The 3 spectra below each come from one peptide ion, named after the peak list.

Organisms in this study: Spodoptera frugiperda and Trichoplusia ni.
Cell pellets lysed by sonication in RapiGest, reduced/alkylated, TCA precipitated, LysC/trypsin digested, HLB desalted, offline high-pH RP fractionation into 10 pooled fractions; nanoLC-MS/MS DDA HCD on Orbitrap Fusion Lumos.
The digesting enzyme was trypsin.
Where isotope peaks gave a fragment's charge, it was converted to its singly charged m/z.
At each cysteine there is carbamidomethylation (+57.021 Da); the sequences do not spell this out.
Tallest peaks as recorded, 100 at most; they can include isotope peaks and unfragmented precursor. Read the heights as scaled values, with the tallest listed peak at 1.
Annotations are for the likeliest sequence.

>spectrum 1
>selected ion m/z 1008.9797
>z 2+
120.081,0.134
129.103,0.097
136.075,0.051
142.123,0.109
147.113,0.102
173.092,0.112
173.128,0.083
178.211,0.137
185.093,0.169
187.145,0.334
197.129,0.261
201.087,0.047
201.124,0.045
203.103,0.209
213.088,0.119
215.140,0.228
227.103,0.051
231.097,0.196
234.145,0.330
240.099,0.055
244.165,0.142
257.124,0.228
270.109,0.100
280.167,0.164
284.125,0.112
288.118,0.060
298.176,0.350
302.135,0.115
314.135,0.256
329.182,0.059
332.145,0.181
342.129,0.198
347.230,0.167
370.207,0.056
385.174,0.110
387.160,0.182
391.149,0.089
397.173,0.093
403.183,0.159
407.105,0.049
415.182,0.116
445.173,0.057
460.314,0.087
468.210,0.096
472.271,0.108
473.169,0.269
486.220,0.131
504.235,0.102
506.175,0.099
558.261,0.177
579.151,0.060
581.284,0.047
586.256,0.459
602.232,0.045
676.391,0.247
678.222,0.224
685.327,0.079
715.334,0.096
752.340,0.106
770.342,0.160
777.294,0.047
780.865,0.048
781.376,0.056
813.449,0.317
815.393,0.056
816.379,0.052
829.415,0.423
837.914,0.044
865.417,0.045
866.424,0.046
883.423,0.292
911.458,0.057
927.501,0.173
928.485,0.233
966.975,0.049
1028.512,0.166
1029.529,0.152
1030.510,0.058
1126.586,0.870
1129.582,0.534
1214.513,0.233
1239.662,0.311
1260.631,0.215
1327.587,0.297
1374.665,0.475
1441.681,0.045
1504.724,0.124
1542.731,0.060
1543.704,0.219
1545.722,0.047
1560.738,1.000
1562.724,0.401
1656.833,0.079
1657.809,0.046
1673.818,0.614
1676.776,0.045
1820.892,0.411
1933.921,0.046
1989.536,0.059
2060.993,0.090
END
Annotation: 147.113 y1 +K | 244.165 y2 +P | 829.415 y7 | 928.485 y8 +V | 1029.529 y9 +T | 1126.586 y10 +P | 1239.662 y11 +L | 815.393 y14^2+ +CMV | 678.222 b6 | 777.294 b7 +V | 715.334 y6-17 | 911.458 y8-17 | 129.103 a2
Peptide candidates:
  VGDDCMVLPTVPEDMIPK with an M+1 precursor, probability 99%
PTMs: only the fixed ones; Bond coverage: 9 of 17; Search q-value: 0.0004; Protein match: 1-Cys peroxiredoxin (LOC113495619, A0A7E5VPM0); Position in protein: 180-197; Taxon: Trichoplusia ni

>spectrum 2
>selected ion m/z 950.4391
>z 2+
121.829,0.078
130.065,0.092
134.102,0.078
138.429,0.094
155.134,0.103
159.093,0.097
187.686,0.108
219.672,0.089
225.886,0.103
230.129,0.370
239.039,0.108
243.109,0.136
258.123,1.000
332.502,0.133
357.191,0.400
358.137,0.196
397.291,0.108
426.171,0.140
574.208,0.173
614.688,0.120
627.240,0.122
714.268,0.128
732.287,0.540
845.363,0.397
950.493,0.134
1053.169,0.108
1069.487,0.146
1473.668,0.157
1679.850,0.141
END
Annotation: 243.109 y2 +HS | 358.137 y3 +N[Deamidated] | 574.208 y5 +SE | 732.287 y7 +GT | 845.363 y8 +L | 258.123 b2 +WA | 357.191 b3 +V | 714.268 y7-18 | 1069.487 y10-18 | 230.129 a2 | 159.093 W immonium
Peptide candidates:
  WAVANAEAELLGTSEN[Deamidated]HS, probability 90%
PTMs: deamidation on N16; Bond coverage: 7 of 17; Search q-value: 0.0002; Protein match: ER membrane protein complex subunit 3 (LOC113494737, A0A7E5VKX5); Position in protein: 230-247; Taxon: Trichoplusia ni

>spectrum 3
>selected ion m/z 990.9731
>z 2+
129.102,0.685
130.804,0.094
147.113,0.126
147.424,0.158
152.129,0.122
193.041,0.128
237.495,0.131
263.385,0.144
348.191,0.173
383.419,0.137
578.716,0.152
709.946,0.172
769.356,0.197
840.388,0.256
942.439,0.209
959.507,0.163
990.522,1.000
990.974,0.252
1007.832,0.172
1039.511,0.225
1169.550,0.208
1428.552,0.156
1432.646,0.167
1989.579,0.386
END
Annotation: 147.113 y1 +K | 348.191 y3 +SN | 769.356 y7 | 840.388 y8 +A | 1169.550 y11 +IDT | 1039.511 b9 | 129.102 y1-18
Peptide candidates:
  KFSSVDFIDTAGSNYSNK with an M+1 precursor, probability 90%
PTMs: none; Bond coverage: 6 of 17; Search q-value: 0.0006